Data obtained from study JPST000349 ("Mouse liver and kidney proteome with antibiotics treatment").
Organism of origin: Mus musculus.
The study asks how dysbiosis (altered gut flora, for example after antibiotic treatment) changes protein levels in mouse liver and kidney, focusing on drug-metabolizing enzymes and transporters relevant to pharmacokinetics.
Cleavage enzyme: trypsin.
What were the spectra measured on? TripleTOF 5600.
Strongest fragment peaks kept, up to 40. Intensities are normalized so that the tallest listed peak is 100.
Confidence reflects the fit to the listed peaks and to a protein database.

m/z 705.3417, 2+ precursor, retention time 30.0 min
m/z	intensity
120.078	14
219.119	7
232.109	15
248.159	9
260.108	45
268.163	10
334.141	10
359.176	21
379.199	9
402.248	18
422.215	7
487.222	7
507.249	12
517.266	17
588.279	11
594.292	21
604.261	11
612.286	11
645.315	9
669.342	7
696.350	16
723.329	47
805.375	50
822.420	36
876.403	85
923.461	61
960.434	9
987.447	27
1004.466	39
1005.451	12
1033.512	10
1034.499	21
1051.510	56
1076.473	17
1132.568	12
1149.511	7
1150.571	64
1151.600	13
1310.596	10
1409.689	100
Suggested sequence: VC(+57.02)VQTVESGAMTK
How sure: 99%
Calculated monoisotopic mass: 1408.6690 Da; Precursor error: -0.1 ppm; Matched intensity: 51%; Bond coverage: 10 of 12; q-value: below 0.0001; Source protein: Isocitrate dehydrogenase [NADP], mitochondrial (Idh2, P54071); Protein's organism: Mus musculus; Precursor neutral mass: 1408.669 Da
Labelled peaks:
120.078	14	?
219.119	7	?
232.109	15	a2
248.159	9	y2
260.108	45	b2
268.163	10	?
334.141	10	?
359.176	21	b3
379.199	9	y3
402.248	18	?
422.215	7	?
487.222	7	?
507.249	12	?
517.266	17	?
588.279	11	b5
594.292	21	y6
604.261	11	?
612.286	11	?
645.315	9	?
669.342	7	b6-H2O
696.350	16	precursor-H2O^2
723.329	47	y7
805.375	50	y8-NH3
822.420	36	?
876.403	85	?
923.461	61	y9
960.434	9	b9
987.447	27	?
1004.466	39	?
1005.451	12	?
1033.512	10	y10-H2O
1034.499	21	y10-NH3
1051.510	56	y10
1076.473	17	?
1132.568	12	y11-H2O
1149.511	7	?
1150.571	64	y11
1151.600	13	?
1310.596	10	y12
1409.689	100	?